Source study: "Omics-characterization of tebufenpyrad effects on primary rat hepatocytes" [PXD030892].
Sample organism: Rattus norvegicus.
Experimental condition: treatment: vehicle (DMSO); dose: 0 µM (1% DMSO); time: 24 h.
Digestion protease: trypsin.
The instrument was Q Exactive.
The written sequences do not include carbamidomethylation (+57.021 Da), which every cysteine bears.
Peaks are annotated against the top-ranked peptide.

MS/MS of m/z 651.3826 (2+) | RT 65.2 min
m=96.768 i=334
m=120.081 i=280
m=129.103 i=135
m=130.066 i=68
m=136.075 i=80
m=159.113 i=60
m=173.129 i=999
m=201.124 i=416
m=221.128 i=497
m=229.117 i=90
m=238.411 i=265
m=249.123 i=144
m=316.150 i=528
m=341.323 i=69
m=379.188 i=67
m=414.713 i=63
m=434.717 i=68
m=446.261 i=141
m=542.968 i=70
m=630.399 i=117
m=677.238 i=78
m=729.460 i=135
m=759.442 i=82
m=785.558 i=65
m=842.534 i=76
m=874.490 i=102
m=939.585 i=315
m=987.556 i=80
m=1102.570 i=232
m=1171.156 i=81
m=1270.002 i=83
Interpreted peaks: 630.399 -> y6 | 729.460 -> y7 | 842.534 -> y8 | 939.585 -> y9 | 249.123 -> b2 | 221.128 -> a2 | 120.081 -> immonium F
Plausible peptides:
1) TFNPLVVVGLSR	90%
PTMs: none | Formula: C60H100N16O16 | Calculated mass: 1300.7503 Da | Mass error: +0.3 ppm | Cleavages seen: 5 of 11 | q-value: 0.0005 | Organism: Rattus norvegicus | Observed mass: 1300.751 Da | Order taken from the database: T1-F2, V7-R12